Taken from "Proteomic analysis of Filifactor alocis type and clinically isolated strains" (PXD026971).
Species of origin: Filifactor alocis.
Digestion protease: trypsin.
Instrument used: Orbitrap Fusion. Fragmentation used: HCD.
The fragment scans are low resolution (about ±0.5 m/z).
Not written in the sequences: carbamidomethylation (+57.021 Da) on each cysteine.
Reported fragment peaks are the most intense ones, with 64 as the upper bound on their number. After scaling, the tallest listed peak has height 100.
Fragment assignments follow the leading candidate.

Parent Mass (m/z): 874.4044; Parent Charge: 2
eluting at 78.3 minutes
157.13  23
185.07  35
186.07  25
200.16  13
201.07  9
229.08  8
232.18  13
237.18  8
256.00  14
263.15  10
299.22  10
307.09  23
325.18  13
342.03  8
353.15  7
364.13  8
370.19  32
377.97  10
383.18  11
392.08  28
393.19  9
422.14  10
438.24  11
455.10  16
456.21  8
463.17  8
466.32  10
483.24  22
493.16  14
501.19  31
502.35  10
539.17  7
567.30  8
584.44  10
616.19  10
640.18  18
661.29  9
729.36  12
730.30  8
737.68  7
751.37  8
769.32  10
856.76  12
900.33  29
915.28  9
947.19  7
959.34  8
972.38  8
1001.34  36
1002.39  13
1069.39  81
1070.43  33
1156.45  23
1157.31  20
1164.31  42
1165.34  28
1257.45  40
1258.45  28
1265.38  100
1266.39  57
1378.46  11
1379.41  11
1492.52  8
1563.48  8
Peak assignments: y2 +CK at 307.09; y3 +D at 422.14; y4 +A at 493.16; y5 +F at 640.18; y6 +E at 769.32; y7 +M at 900.33; y8 +T at 1001.34; y8²⁺ at 501.19; y9 +Y at 1164.31; y10 +T at 1265.38; y11 +I at 1378.46; y12 +N at 1492.52; y13 +A at 1563.48; b2 +AL at 185.07; b3 +A at 256.00; b4 +N at 370.19; b5 +I at 483.24; y12-H2O²⁺ at 737.68; b4-NH3 at 353.15; b5-NH3 at 466.32; b6-NH3 at 567.30; b7-H2O at 729.36; a2 at 157.13; a4 at 342.03; y8+i at 1002.39; y9+i at 1165.34; y10+i at 1266.39; y11+i at 1379.41
Plausible peptides:
1. ALANITYTMEFADCK, 99%
Modified residues: only the fixed ones; Formula: C76H118N18O25S2; Theoretical neutral mass: 1746.7957 Da; Error: -0.8 ppm; Explained intensity: 53%; Species: Filifactor alocis; Precursor neutral mass: 1746.794 Da